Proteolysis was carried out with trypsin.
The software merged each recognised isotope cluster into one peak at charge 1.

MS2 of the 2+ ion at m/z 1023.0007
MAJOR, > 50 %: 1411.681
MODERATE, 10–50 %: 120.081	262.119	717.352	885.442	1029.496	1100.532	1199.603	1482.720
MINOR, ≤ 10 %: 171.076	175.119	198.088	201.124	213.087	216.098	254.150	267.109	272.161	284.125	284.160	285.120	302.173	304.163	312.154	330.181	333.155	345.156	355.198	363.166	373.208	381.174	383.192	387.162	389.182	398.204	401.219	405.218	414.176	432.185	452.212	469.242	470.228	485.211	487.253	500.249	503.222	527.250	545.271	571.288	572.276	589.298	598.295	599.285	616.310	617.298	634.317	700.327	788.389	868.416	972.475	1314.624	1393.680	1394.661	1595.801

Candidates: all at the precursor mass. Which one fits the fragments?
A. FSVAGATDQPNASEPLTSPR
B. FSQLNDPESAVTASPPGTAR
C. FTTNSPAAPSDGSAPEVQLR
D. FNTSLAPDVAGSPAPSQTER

D
Matches among the b and y ions: 4 for A, 2 for B, 1 for C and 16 for D.

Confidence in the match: almost certain, 99%
Marked peaks: 175.119: y1, 304.163: y2, 717.352: y6, 788.389: y7, 885.442: y8, 972.475: y9, 1029.496: y10, 1100.532: y11, 1199.603: y12, 1314.624: y13, 1411.681: y14, 1482.720: y15, 1595.801: y16, 262.119: b2, 363.166: b3, 634.317: b6, 700.327: y6-NH3, 868.416: y8-NH3, 1393.680: y14-H2O, 1394.661: y14-NH3, 345.156: b3-H2O, 432.185: b4-H2O, 545.271: b5-H2O, 616.310: b6-H2O, 617.298: b6-NH3, 198.088: internal NT-H2O, 201.124: internal SL, 213.087: internal PD, 216.098: internal NT, 254.150: internal SLA-H2O, 272.161: internal SLA, 284.125: internal APD, 284.160: internal TSL-H2O, 302.173: internal TSL, 312.154: internal PDV, 373.208: internal TSLA, 383.192: internal APDV, 120.081: immonium F